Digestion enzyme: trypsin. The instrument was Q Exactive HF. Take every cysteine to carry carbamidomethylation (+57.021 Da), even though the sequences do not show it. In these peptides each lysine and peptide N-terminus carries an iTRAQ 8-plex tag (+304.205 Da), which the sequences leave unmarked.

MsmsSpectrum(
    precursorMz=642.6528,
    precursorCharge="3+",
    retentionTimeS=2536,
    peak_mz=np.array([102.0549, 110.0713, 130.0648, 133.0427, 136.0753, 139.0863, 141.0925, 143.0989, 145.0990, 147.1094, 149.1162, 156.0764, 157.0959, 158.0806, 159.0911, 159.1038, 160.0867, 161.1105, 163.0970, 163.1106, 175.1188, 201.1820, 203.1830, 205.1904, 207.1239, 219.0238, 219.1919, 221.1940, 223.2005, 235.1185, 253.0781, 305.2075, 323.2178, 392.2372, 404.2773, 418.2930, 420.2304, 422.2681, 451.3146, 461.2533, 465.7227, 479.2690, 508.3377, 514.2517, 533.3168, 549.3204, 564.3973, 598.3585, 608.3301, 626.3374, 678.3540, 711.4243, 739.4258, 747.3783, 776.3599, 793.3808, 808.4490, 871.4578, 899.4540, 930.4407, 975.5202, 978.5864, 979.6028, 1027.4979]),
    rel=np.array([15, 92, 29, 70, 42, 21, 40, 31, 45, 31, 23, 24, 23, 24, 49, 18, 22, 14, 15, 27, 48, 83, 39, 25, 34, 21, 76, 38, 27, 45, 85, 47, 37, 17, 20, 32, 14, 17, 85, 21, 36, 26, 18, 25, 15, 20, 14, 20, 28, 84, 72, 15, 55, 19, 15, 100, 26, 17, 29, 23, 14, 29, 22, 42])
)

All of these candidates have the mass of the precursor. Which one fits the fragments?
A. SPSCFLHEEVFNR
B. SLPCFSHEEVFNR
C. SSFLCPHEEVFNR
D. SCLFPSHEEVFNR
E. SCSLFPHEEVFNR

C
Matched fragment ions of the b and y series: 5 for A, 5 for B, 11 for C, 5 for D and 8 for E.

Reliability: confident
Peak labels: y6 at 793.38 | imm(H) at 110.07 | b3 at 626.34 | imm(C(cam)) at 133.04 | b4 at 739.43 | y1 at 175.12 | y8 at 1027.50 | y7++ at 465.72 | b5 at 899.45 | b3-H2O at 608.33 | b2 at 479.27 | y8++ at 514.25 | y7 at 930.44 | a3 at 598.36 | a5 at 871.46 | b1 at 392.24 | imm(E) at 102.05 | y6-NH3 at 776.36